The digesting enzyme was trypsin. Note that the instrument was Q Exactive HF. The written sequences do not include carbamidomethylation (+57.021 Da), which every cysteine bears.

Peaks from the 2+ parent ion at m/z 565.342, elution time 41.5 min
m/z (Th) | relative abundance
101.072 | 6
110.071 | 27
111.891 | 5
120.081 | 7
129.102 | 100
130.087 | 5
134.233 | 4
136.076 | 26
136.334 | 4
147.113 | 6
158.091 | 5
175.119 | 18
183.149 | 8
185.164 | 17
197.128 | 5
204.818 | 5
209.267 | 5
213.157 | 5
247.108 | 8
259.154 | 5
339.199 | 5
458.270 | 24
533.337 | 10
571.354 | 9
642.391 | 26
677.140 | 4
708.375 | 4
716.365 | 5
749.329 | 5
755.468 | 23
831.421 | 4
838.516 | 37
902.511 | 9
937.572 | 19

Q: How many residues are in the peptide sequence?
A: Residues: 10.

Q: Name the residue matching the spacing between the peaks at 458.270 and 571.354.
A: gap=113.084; residue=leucine or isoleucine (L/I); residue mass=113.084

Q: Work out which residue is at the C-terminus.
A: R = arginine.

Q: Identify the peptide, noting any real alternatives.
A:
  KVM[+15.9949]LALPSVR	near certain

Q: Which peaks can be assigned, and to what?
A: y1-NH3+ = 158.091, y1+ = 175.119, y4+ = 458.270, precursor-CH4SO++ = 533.337, y5+ = 571.354, y6+ = 642.391, y7+ = 755.468, y8-CH4SO+ = 838.516, y8+ = 902.511